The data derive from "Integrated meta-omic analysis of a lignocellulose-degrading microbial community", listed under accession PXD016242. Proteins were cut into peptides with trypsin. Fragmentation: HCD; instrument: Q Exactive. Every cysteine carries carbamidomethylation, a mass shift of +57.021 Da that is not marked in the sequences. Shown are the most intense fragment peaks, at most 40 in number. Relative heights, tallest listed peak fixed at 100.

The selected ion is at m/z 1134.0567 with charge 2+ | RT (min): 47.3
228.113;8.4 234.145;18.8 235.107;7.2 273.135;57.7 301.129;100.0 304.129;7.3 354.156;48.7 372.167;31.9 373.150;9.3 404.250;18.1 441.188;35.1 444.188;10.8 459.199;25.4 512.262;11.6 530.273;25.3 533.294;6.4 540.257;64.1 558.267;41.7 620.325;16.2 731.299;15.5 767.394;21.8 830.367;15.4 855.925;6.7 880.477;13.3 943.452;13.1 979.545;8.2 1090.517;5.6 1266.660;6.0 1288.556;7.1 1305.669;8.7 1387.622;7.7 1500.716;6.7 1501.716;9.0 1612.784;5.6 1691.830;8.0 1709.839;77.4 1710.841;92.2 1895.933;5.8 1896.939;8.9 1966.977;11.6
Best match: HYASVPGW[Dioxidation]ASAEVIFSEGLSK [probable]
Precursor mass error: +3.6 ppm | Intensity explained: 90% | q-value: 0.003 | Protein's organism: Acetivibrio thermocellus | Stretches of unproven order: H1-Y2, G7-A9, S10-E12, G18-L19, S20-K21
Peak labels:
y2: 234.145
y4: 404.250
y5: 533.294
y6: 620.325
y7: 767.394
y8: 880.477
y9: 979.545
y12: 1266.660
y15: 1612.784
y16: 1709.839
y18: 1895.933
y19: 1966.977
b2: 301.129
b3: 372.167
b4: 459.199
b5: 558.267
b12: 1288.556
b13: 1387.622
b14: 1500.716
y16-H2O: 1691.830
b3-H2O: 354.156
b4-H2O: 441.188
b5-H2O: 540.257
a2: 273.135
a5: 530.273
YA internal: 235.107
PGW[Dioxidation] internal: 373.150
PGW[Dioxidation]A internal: 444.188
b14 isotope: 1501.716
y16 isotope: 1710.841
y18 isotope: 1896.939